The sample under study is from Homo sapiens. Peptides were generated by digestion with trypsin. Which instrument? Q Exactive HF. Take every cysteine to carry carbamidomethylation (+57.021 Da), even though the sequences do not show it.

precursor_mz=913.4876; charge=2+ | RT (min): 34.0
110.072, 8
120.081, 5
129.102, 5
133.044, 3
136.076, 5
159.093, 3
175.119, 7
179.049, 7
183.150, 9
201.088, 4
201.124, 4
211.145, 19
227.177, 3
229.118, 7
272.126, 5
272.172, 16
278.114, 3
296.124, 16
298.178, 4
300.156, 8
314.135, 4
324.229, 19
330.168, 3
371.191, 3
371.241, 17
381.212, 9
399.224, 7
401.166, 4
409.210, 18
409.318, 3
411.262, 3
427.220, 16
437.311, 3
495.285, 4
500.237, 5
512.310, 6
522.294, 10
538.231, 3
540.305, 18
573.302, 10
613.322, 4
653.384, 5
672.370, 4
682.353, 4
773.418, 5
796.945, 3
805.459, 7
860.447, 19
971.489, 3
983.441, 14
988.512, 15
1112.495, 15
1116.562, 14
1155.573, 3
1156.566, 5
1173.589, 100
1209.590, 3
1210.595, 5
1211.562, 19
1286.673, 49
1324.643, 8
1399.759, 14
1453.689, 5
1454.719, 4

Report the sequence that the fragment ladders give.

The precursor's neutral mass is 1824.961 Da, given m/z 913.4876 and charge 2+.

We read the y series from the C-terminus, starting from water plus a proton (19.018):
y1 175.119: +156.101 = R
y2 272.172: +97.053 = P
y3 371.241: +99.069 = V
y5 573.302: +202.061 = a gap that could be A + M, or D + S
y6 672.370: +99.068 = V
y7 773.418: +101.048 = T
y8 860.447: +87.029 = S
y9 988.512: +128.065 = Q
y10 1116.562: +128.050 = Q
y11 1173.589: +57.027 = G
y12 1286.673: +113.084 = L/I
y13 1399.759: +113.086 = L/I
The last y ion falls 426.21 short of MH+, which corresponds to a stretch that the mass alone does not identify

Starting from a proton (1.007), the b series reads from the N-terminus:
b(n) 314.135: +313.128 = a stretch that the mass alone does not identify
b(n) 427.220: +113.085 = L/I
b(n) 540.305: +113.085 = L/I
b(n) 653.384: +113.079 = L/I

Reading, N- to C-terminus: (313.128 Da)LLLGQQSTV(202.061 Da)VPR (unresolved stretches are given as masses). Mass does not tell L from I, so L stands for either.

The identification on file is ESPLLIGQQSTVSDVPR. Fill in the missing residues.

ESP weighs 313.127, for the gap of 313.128.
SD weighs 202.059, for the gap of 202.061.
The whole peptide comes to 1824.958 Da, against 1824.961 measured.

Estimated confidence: near certain
Assigned peaks: 1173.589 y11, 1286.673 y12, 324.229 int PLL, 211.145 int PL, 860.447 y8, 409.210 b4-H2O, 540.305 b5, 371.241 y3, 427.220 b4, 296.124 b3-H2O, 272.172 y2, 988.512 y9, 1116.562 y10, 1399.759 y13, 573.302 y5, 522.294 b5-H2O, 183.150 int PL-CO, 175.119 y1, 399.224 a4, 805.459 y15++, 512.310 a5, 773.418 y7, 653.384 b6, 1156.566 y11-NH3, 314.135 b3, 672.370 y6, 201.124 int TV, 298.178 int SPL, 971.489 y9-NH3, 1155.573 y11-H2O, 437.311 int PLLI, 796.945 y15-NH3++, 411.262 int SPLL, 227.177 int LL